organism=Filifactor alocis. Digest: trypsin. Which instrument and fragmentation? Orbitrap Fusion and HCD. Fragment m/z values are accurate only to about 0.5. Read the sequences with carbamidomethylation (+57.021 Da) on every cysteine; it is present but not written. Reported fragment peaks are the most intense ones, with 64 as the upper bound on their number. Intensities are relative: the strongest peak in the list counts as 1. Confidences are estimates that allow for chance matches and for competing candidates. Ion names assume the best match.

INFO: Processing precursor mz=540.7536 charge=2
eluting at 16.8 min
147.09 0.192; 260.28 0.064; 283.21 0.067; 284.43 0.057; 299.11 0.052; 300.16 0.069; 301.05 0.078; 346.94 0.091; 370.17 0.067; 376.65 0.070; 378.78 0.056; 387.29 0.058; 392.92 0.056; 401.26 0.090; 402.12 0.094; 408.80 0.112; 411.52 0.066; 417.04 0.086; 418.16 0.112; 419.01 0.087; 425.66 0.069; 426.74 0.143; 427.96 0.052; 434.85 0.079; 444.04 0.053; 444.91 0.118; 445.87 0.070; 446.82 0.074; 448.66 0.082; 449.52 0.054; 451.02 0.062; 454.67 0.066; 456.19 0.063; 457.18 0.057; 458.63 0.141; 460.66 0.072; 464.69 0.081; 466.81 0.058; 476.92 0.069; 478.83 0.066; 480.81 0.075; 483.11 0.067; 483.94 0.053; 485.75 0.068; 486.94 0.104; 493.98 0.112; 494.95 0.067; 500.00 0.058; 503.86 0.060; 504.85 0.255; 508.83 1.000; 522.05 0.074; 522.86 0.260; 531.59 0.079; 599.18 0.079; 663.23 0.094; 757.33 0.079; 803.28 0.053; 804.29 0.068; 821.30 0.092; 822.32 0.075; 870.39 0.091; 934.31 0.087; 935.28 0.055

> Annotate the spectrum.
147.09 -> y1 +K, 260.28 -> y2 +L, 418.16 -> y4 +AS, 663.23 -> b5, 821.30 -> b7 +AS, 934.31 -> b8 +L, 803.28 -> b7-H2O, 804.29 -> b7-NH3, 401.26 -> b3 or y4-NH3, 935.28 -> b8 isotope

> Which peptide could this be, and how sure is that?
REDM[+15.9949]DASLK, firm

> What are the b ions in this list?
b5, b7 and b8.

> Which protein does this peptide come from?
2,4-diaminopentanoate dehydrogenase C-terminal domain-containing protein (HMPREF0389_01077, D6GQV1), residues 56 to 64.

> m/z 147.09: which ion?
m/z 147.09 is labelled y1, which refers to the last residue (K), charge 1+.